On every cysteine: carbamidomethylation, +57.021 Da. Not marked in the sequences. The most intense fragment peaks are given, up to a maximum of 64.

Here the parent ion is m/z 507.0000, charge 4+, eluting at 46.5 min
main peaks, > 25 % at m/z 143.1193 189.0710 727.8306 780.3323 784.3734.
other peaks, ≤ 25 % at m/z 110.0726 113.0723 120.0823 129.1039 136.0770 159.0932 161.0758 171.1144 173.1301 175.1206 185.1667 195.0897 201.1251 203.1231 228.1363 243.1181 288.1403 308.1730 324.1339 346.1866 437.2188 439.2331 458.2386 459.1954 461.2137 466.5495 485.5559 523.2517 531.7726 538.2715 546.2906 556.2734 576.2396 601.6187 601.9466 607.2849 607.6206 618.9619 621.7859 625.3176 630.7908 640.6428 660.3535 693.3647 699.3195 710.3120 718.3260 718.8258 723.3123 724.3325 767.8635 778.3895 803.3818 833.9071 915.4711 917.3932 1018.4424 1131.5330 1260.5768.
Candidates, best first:
  GIGMVIGHEITHGFDDNGR | firm
Calculated monoisotopic mass: 2023.9534 Da
Precursor error: +8.6 ppm
Intensity explained: 71%
Order taken from the database: G1-I2, N17-G18
Marked peaks: [(110.0726, "imm. H"), (120.0823, "imm. F"), (143.1193, "a(2)"), (161.0758, "int GM-28"), (171.1144, "b(2)"), (175.1206, "y(1)"), (189.0710, "int GM"), (195.0897, "int GH"), (228.1363, "b(3)"), (288.1403, "int GMV"), (308.1730, "int IGH"), (324.1339, "int GHE"), (346.1866, "y(3)"), (437.2188, "int IGHE"), (461.2137, "y(4)"), (466.5495, "y(12)^3"), (485.5559, "y(13)^3"), (523.2517, "y(14)^3"), (556.2734, "y(15)^3"), (576.2396, "y(5)"), (618.9619, "y(17)^3"), (621.7859, "y(11)-18^2"), (630.7908, "y(11)^2"), (699.3195, "y(12)^2"), (718.8258, "y(13)-18^2"), (723.3123, "y(6)"), (727.8306, "y(13)^2"), (780.3323, "y(7)"), (784.3734, "y(14)^2"), (833.9071, "y(15)^2"), (917.3932, "y(8)"), (1018.4424, "y(9)"), (1131.5330, "y(10)"), (1260.5768, "y(11)")]

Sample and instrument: Biological source: Homo sapiens. Spectra were acquired by HCD fragmentation.